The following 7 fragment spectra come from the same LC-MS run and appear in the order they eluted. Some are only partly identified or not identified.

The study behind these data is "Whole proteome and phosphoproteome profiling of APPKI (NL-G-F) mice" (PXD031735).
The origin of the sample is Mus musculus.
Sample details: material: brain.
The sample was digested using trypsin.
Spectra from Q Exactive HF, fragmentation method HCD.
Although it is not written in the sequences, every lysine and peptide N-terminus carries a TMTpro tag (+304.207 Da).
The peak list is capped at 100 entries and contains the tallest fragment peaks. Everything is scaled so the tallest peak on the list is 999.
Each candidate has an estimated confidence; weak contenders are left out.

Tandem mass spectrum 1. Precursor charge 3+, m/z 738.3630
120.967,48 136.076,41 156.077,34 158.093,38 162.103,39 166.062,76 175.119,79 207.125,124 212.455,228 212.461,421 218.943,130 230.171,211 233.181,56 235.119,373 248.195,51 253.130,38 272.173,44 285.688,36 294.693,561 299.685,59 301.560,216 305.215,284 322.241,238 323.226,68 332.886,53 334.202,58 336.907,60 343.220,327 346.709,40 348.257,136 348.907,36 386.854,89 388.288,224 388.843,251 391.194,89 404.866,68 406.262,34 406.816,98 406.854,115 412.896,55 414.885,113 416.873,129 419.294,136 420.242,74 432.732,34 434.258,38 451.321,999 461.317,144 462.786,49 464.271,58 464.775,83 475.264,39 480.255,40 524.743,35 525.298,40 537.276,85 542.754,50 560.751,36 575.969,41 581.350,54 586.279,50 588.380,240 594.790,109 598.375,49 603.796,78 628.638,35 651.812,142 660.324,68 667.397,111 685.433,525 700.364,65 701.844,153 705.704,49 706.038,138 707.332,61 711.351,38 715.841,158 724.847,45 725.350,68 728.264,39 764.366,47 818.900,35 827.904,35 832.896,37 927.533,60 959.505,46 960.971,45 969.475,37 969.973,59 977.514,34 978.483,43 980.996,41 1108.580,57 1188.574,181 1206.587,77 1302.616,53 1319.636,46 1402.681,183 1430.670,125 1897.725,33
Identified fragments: 451.321: y1 +K | 588.380: y2 +H | 294.693: y2^2 | 685.433: y3 +P | 343.220: y3^2 | 927.533: y6 +GGQ | 464.271: y6^2 | 461.317: b1 +R | 598.375: b2 +H | 827.904: y12-H3PO4^2 | 581.350: b2-NH3 | 667.397: b3-H3PO4 | 334.202: b3-H3PO4^2 | 959.505: b5-H3PO4 | 480.255: b5-H3PO4^2 | 537.276: b6-H3PO4^2 | 1188.574: b7-H3PO4 | 594.790: b7-H3PO4^2 | 1302.616: b9-H3PO4 | 651.812: b9-H3PO4^2 | 1430.670: b10-H3PO4 | 715.841: b10-H3PO4^2 | 764.366: b11-H3PO4^2 | 832.896: b12-H3PO4^2 | 705.704: p-H3PO4^3 | 207.125: PH-CO internal | 235.119: PH internal | 136.076: imm(Y) | 305.215: tag ion
Possible sequences:
* RHS[+79.9663]YENDGGQPHK	0.99
Intensity explained: 47%

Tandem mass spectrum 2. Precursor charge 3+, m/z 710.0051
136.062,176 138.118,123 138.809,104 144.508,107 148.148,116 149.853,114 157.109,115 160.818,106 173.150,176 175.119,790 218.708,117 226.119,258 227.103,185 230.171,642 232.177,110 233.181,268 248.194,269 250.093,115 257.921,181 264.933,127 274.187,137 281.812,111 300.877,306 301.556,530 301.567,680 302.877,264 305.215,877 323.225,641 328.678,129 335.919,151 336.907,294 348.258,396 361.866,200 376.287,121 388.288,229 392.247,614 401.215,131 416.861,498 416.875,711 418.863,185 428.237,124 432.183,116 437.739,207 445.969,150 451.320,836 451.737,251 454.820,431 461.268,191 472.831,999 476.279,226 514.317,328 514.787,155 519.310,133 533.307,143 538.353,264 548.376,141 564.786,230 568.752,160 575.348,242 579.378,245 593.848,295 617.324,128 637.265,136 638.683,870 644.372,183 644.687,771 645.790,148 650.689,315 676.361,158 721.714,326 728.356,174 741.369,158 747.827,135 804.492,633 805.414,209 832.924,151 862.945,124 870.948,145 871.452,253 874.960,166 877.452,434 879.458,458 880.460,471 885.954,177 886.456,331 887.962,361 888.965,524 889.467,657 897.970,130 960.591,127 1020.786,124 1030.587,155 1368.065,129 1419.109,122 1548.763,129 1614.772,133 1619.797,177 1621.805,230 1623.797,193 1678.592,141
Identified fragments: 451.320: y1 +K | 579.378: y2 +Q | 804.492: y4 +PQ | 1030.587: y6 +PE | 593.848: y7^2 +R | 392.247: b1 +S | 461.268: b2-H3PO4 | 305.215: tag ion
Possible sequences:
* SS[+79.9663]S[+79.9663]SERPEPQQK	0.45
* SS[+79.9663]SS[+79.9663]ERPEPQQK	0.25
* SSS[+79.9663]S[+79.9663]ERPEPQQK	0.15
The peaks do not settle the modification site.

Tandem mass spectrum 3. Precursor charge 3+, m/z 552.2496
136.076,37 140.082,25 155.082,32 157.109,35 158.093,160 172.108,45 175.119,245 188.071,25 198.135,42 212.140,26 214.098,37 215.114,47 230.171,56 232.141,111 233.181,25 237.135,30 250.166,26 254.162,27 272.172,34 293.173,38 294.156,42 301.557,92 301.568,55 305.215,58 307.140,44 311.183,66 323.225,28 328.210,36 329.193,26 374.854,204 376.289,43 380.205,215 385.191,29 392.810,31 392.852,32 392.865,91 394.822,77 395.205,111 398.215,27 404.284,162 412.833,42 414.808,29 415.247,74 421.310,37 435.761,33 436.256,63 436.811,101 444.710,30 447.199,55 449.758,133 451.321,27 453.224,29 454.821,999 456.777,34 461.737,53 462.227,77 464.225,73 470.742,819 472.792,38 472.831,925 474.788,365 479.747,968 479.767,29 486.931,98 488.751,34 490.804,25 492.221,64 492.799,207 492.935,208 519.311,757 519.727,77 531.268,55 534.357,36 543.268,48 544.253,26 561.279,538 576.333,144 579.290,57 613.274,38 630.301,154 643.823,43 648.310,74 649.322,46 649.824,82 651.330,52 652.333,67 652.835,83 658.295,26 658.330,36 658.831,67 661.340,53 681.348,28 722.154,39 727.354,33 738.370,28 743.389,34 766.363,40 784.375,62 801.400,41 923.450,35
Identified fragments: 175.119: y1 +R | 232.141: y2 +G | 395.205: y3 +Y | 404.284: b1 +V | 519.311: b2 +D | 576.333: b3 +G | 415.247: b5^2 +PR | 157.109: y1-H2O | 158.093: y1-NH3 | 215.114: y2-NH3 | 464.225: y4-H3PO4 | 561.279: y5-H3PO4 | 519.727: y9-H3PO4^2 | 449.758: b6-H3PO4^2 | 376.289: a1 | 311.183: GPR internal | 136.076: imm(Y) | 305.215: tag ion
Possible sequences:
* VDGPRS[+79.9663]PS[+79.9663]YGR	0.99
Intensity explained: 26%

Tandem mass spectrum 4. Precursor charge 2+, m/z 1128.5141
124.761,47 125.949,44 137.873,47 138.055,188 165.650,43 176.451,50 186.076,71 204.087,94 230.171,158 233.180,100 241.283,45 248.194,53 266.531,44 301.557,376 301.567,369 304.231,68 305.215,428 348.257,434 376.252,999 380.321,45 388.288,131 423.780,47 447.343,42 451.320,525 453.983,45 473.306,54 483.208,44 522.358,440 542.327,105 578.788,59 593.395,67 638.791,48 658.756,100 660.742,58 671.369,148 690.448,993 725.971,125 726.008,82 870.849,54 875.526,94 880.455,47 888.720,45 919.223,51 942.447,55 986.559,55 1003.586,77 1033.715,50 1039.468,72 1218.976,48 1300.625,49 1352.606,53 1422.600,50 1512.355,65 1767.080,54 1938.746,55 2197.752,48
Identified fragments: 451.320: y1 +K | 522.358: y2 +A | 593.395: y3 +A | 690.448: y4 +P | 875.526: y6 +GQ | 1003.586: y7 +Q | 376.252: b1 +A | 473.306: b2 +P | 986.559: y7-NH3 | 542.327: b3-H3PO4 | 671.369: b4-H3PO4 | 348.257: a1 | 305.215: tag ion
Possible sequences:
* APS[+79.9663]ES[+79.9663]SDDQGQPAAK	0.50
* APS[+79.9663]ESS[+79.9663]DDQGQPAAK	0.40
* APSES[+79.9663]S[+79.9663]DDQGQPAAK	0.05
The peaks do not settle the modification site.

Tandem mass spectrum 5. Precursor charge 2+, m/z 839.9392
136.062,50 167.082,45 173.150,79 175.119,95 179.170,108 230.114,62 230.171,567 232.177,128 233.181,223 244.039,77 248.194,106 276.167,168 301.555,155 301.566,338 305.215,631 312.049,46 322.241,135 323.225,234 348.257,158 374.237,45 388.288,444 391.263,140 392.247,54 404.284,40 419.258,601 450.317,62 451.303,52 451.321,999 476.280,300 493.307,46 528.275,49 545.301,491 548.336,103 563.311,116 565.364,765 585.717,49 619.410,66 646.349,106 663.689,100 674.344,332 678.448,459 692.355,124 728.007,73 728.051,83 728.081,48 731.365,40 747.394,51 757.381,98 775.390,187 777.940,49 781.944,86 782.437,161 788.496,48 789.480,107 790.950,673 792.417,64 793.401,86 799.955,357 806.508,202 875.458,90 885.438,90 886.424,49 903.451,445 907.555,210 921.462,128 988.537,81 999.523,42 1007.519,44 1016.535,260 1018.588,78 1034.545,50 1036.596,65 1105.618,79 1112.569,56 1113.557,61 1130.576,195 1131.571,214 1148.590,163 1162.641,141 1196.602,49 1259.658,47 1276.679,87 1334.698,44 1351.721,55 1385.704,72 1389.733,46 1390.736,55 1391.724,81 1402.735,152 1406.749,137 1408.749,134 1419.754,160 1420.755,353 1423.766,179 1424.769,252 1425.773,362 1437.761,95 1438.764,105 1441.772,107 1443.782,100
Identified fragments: 451.321: y1 +K | 565.364: y2 +N | 678.448: y3 +L | 806.508: y4 +Q | 907.555: y5 +T | 1036.596: y6 +E | 419.258: b1 +N | 476.280: b2 +G | 548.336: y2-NH3 | 788.496: y4-H2O | 789.480: y4-NH3 | 1018.588: y6-H2O | 1105.618: y7-H3PO4 | 1162.641: y8-H3PO4 | 545.301: b3-H3PO4 | 674.344: b4-H3PO4 | 775.390: b5-H3PO4 | 903.451: b6-H3PO4 | 1016.535: b7-H3PO4 | 1130.576: b8-H3PO4 | 391.263: a1 | 790.950: p-H3PO4^2 | 230.114: TQ internal | 305.215: tag ion | 1131.571: b8-H3PO4 isotope
Possible sequences:
* NGS[+79.9663]ETQLNK	0.85
* NGSET[+79.9663]QLNK	0.10
The peaks do not settle the modification site.
Intensity explained: 47%

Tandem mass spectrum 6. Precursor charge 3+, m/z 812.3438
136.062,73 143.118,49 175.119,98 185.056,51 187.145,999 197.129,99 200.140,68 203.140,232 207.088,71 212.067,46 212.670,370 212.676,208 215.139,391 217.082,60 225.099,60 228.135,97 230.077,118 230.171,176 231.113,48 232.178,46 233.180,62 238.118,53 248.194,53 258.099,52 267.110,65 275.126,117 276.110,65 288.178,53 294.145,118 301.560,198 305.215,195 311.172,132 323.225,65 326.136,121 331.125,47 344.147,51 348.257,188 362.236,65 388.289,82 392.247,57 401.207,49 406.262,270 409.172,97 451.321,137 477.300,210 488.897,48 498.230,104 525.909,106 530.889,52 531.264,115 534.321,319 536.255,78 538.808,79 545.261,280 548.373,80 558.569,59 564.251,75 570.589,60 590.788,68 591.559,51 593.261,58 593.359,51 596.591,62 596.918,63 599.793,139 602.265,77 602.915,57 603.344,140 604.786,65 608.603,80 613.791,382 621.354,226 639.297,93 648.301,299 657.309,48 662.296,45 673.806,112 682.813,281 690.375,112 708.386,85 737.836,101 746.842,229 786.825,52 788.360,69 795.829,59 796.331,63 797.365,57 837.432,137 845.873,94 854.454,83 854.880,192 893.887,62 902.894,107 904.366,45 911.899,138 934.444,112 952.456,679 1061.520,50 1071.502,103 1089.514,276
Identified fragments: 203.140: y2 +LA | 406.262: b1 +T | 477.300: b2 +A | 534.321: b3 +G | 621.354: b4 +S | 708.386: b5 +S | 837.432: b6 +E | 952.456: b7 +D | 1089.514: b8 +H | 545.261: b8^2 | 613.791: b9^2 +H | 603.344: b4-H2O | 690.375: b5-H2O | 934.444: b7-H2O | 1071.502: b8-H2O | 536.255: b8-H2O^2 | 604.786: b9-H2O^2 | 648.301: b10-H3PO4^2 | 795.829: b12-H3PO4^2 | 593.359: a4 | 1061.520: a8 | 331.125: TDN internal | 305.215: tag ion | 796.331: b12-H3PO4^2 isotope
Possible sequences:
* TAGSSEDHHS[+79.9663]S[+79.9663]QTDNITLA	0.70
* TAGSSEDHHS[+79.9663]SQTDNIT[+79.9663]LA	0.05
* TAGSSEDHHS[+79.9663]SQT[+79.9663]DNITLA	0.05
* TAGSSEDHHSS[+79.9663]QTDNIT[+79.9663]LA	0.05
The peaks do not settle the modification site.

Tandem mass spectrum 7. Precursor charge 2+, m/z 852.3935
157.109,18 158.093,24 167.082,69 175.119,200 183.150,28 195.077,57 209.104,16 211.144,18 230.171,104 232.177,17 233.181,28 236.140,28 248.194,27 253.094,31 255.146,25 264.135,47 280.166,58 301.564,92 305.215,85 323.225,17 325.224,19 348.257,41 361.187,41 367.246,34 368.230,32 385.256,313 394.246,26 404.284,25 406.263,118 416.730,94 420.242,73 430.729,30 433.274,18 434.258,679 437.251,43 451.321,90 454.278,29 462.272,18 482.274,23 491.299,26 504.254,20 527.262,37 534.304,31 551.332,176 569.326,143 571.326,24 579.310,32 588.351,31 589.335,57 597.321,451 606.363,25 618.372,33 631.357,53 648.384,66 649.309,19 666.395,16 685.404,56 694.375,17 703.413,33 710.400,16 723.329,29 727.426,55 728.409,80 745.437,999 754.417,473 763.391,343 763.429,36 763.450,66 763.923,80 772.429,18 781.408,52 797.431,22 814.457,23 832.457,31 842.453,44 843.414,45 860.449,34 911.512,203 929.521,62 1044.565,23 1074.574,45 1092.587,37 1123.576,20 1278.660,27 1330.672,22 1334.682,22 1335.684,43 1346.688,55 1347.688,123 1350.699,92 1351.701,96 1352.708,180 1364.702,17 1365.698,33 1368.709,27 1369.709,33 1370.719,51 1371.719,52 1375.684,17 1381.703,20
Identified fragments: 175.119: y1 +R | 385.256: y3 +PL | 649.309: y5 +PS[+79.9663] | 843.414: y7 +PP | 434.258: b1 +E | 597.321: b2 +Y | 694.375: b3 +P | 157.109: y1-H2O | 158.093: y1-NH3 | 367.246: y3-H2O | 368.230: y3-NH3 | 454.278: y4-H3PO4 | 551.332: y5-H3PO4 | 648.384: y6-H3PO4 | 745.437: y7-H3PO4 | 579.310: b2-H2O | 763.391: b4-H3PO4 | 860.449: b5-H3PO4 | 406.263: a1 | 569.326: a2 | 183.150: PL-CO internal | 211.144: PL internal | 305.215: tag ion
Possible sequences:
* EYPS[+79.9663]PPPS[+79.9663]PLR	0.99
Intensity explained: 50%